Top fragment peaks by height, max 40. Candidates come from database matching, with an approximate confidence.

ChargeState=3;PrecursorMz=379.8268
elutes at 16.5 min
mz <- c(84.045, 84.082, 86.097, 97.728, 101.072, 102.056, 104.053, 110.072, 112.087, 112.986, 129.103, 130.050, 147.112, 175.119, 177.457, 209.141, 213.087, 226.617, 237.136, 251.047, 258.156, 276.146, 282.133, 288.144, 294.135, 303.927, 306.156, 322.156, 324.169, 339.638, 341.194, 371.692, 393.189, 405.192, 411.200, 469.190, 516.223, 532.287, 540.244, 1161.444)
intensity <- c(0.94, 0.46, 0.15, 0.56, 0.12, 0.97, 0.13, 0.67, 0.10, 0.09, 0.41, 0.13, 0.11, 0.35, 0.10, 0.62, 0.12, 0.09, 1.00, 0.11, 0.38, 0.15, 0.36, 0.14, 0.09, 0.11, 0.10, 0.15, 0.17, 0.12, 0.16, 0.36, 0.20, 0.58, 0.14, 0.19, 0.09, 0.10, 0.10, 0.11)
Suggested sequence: HVSSEEM(+15.99)M(+15.99)R - 0.99
Mods: oxidation on M7 and oxidation on M8
Monoisotopic mass: 1136.4590 Da
Mass error: -0.4 ppm
Explained intensity: 62%
Cleavages seen: 7 of 8
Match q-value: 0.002
Explained peaks:
| m/z | ion |
|---|---|
| 84.05 | immonium E-H2O |
| 102.06 | immonium E |
| 104.05 | immonium M |
| 110.07 | immonium H |
| 112.09 | immonium R-NH3 |
| 175.12 | y(1)+ |
| 209.14 | a(2)+ |
| 237.14 | b(2)+ |
| 258.16 | y(2)-CH4SO+ |
| 306.16 | b(3)-H2O+ |
| 322.16 | y(2)+ |
| 324.17 | b(3)+ |
| 393.19 | b(4)-H2O+ |
| 405.19 | y(3)-CH4SO+ |
| 411.20 | b(4)+ |
| 469.19 | y(3)+ |
| 540.24 | b(5)+ |

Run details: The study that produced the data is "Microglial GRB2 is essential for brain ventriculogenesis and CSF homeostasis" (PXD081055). The sample was prepared from Mus musculus. Recorded for this sample: material: whole brain; genotype: wild type (Grb2 fl/fl control). Digestion: trypsin. Run on Q Exactive Plus, fragmented with HCD.